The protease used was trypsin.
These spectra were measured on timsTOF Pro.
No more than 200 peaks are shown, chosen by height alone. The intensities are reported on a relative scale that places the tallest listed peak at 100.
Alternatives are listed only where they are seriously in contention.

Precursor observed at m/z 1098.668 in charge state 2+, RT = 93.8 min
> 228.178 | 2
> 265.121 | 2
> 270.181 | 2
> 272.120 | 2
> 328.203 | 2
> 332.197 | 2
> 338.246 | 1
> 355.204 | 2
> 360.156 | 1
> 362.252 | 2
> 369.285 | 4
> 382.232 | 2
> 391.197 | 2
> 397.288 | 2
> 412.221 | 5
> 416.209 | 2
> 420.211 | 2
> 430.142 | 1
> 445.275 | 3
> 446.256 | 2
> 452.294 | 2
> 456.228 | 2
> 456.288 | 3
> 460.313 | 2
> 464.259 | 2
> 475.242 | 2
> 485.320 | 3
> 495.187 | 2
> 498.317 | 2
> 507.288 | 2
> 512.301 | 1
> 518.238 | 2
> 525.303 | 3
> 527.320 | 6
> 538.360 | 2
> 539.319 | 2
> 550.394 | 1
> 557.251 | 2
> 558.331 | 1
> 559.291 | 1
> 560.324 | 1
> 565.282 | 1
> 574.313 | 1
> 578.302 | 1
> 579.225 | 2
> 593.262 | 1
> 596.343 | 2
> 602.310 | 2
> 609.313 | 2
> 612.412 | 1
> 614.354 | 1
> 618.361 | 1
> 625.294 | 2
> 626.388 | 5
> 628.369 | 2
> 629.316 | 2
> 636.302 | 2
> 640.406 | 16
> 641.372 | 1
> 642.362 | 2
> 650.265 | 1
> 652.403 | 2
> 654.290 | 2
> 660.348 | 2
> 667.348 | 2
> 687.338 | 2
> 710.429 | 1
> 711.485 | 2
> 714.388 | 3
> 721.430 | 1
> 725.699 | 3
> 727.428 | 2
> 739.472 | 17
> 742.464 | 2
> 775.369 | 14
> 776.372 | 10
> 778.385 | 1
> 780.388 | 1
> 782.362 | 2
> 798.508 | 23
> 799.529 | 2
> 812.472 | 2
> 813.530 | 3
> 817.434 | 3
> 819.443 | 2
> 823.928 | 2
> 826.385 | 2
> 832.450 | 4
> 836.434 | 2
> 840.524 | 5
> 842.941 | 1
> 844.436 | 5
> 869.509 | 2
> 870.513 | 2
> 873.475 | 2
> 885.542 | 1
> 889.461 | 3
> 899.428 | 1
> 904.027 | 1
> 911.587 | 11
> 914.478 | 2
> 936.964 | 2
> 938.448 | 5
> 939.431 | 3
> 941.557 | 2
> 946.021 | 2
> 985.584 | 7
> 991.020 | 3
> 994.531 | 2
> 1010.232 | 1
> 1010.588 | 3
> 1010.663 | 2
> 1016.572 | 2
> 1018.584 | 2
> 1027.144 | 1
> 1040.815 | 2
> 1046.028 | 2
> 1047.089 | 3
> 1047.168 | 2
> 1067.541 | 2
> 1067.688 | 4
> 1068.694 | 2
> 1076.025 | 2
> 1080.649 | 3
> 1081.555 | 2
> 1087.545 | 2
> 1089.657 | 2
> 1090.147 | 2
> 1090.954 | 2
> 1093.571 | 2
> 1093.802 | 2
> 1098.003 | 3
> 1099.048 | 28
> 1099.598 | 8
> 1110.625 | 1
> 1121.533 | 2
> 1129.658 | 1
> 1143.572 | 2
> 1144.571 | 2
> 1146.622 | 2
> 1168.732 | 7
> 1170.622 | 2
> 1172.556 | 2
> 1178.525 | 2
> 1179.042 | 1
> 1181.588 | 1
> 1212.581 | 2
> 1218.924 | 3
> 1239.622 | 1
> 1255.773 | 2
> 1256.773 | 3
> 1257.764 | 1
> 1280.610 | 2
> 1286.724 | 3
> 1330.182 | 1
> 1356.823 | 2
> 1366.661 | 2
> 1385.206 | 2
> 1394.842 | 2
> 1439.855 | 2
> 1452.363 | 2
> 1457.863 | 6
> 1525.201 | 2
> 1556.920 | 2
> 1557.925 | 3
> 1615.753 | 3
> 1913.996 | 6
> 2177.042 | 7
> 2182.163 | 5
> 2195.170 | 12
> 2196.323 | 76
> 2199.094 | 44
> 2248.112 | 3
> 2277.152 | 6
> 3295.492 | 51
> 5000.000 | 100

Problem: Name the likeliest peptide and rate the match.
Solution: LIGISGVVTTSTGVLPQLSIIK (prob. 0.99)

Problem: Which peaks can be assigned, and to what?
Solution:
460.31 y4+
798.51 y7+
911.59 y8+
1010.66 y9+
1067.69 y10+
1168.73 y11+
1255.77 y12+
1356.82 y13+
1457.86 y14+
1556.92 y15+
985.58 y20++
397.29 b4+
640.41 b7+
739.47 b8+
840.52 b9+
941.56 b10+
1129.66 b12+
1439.86 y14-H2O+
1010.59 b11-H2O+
369.29 a4+
612.41 a7+
1089.66 p-H2O++
2196.32 p+
1068.69 y10+ 13C
1256.77 y12+ 13C
1557.93 y15+ 13C

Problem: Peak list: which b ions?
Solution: b4, b7, b8, b9, b10 and b12.

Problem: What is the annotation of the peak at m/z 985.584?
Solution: m/z 985.584 is labelled y20++, which refers to the last 20 residues (GISGVVTTSTGVLPQLSIIK), charge 2+.

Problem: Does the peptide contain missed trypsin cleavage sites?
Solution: None were missed.